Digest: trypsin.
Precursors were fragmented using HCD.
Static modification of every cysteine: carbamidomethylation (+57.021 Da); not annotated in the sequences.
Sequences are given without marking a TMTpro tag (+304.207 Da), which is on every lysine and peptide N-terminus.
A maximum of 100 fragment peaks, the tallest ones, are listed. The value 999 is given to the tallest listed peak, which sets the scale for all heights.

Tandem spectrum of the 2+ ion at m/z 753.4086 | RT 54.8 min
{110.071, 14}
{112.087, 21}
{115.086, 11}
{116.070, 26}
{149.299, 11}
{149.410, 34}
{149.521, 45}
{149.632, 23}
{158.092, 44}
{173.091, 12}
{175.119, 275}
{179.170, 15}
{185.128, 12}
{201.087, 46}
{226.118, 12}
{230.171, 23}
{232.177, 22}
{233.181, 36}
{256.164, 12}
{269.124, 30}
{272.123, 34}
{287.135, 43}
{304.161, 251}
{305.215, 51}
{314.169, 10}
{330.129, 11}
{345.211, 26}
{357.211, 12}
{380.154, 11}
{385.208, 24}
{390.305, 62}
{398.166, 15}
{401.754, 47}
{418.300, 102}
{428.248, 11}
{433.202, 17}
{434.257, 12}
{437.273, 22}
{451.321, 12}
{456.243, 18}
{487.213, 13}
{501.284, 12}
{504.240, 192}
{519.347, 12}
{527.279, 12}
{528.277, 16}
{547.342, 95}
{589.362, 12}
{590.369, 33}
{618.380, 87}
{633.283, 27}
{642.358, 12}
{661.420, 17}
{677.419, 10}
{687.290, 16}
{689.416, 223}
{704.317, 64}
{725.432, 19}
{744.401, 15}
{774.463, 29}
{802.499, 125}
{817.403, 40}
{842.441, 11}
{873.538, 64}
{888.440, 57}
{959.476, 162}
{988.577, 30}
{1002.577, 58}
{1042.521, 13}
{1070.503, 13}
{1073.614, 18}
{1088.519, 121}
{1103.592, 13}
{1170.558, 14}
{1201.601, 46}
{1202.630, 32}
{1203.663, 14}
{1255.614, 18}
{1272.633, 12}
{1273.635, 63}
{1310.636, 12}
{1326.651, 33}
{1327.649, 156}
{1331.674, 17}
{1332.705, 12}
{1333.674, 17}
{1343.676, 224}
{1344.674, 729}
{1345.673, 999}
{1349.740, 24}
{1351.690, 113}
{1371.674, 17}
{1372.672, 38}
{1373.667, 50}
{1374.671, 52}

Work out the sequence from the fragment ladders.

Precursor m/z 753.4086 at 2+ works out to 1504.803 Da neutral mass.

y-ion ladder, read starting at the C-terminus, from H2O plus a proton (19.018):
y1 175.119: +156.101 = R
y2 304.161: +129.042 = E
y3 433.202: +129.041 = E
y4 504.240: +71.038 = A
y5 633.283: +129.043 = E
y6 704.317: +71.034 = A
y7 817.403: +113.086 = L/I
y8 888.440: +71.037 = A
y9 959.476: +71.036 = A
y10 1088.519: +129.043 = E
Beyond the last y ion, up to the whole peptide (MH+): 417.29 = L/I with the terminal +304.21

The b-ion series, read from the N-terminus, with a start of 1.007 (one proton):
b1 418.300: +417.293 = L/I with the terminal +304.21
b2 547.342: +129.042 = E
b3 618.380: +71.038 = A
b4 689.416: +71.036 = A
b5 802.499: +113.083 = L/I
b6 873.538: +71.039 = A
b7 1002.577: +129.039 = E
b8 1073.614: +71.037 = A
Final b -> MH+ less water: 414.19 = an unassigned stretch

LEAAIAEAEER, calculated mass 1504.806 Da, is the peptide that was matched. The masses do not tell L from I, so that choice is not read from the ladders.

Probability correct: 0.99
Fragment annotation: 175.12 [y1+]; 304.16 [y2+]; 433.20 [y3+]; 504.24 [y4+]; 633.28 [y5+]; 704.32 [y6+]; 817.40 [y7+]; 888.44 [y8+]; 959.48 [y9+]; 1088.52 [y10+]; 418.30 [b1+]; 547.34 [b2+]; 618.38 [b3+]; 689.42 [b4+]; 802.50 [b5+]; 873.54 [b6+]; 1002.58 [b7+]; 1073.61 [b8+]; 158.09 [y1-NH3+]; 287.14 [y2-NH3+]; 487.21 [y4-NH3+]; 687.29 [y6-NH3+]; 1070.50 [y10-H2O+]; 390.31 [a1+]; 519.35 [a2+]; 661.42 [a4+]; 744.40 [precursor-H2O++]; 256.16 [int AAI]; 272.12 [int EAA]; 314.17 [int IAE]; 330.13 [int EAE]; 385.21 [int EAAI]; 112.09 [immonium R-NH3]; 305.22 [intact tag]